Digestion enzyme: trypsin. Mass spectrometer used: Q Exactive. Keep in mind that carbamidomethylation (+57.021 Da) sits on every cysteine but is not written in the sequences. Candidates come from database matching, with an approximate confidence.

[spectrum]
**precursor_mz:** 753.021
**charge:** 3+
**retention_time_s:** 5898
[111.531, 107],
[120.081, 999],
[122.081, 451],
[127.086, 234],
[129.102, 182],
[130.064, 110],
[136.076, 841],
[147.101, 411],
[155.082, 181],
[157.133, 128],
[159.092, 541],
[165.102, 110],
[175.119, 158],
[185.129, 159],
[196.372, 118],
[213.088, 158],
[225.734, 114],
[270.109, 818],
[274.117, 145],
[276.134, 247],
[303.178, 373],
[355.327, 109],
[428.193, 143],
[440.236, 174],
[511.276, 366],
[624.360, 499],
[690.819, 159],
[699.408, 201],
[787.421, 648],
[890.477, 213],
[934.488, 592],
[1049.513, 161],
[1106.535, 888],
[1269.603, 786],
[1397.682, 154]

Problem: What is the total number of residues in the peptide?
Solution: 19 residues in total.

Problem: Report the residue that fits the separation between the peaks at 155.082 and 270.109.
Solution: That is a gap of 115.027, so it matches aspartate (D) (residue mass 115.027).

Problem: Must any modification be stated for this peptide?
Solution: Nope.

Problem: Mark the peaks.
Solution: imm(F) (120.081), a2 (127.086), imm(Y) (136.076), b2 (155.082), int LA-CO (157.133), imm(W) (159.092), y1 (175.119), int LA (185.129), int PD (213.088), b3 (270.109), int WS (274.117), int FQ (276.134), y2 (303.178), y3 (440.236), y4 (511.276), y5 (624.360), y11-NH3²⁺ (690.819), y6 (787.421), y7 (934.488), y8 (1049.513), y9 (1106.535), y10 (1269.603), y11 (1397.682)

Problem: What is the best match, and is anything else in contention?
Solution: GPDWSGIFQYGDFYLAHQR
Estimated confidence: confident

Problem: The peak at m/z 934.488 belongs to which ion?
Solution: mz=934.488; ion=y7; description=the last 7 residues (FYLAHQR), charge 1+

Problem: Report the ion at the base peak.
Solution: At m/z 120.081 the ion is imm(F), which denotes the immonium ion of phenylalanine.

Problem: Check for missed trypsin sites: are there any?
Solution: The peptide contains none.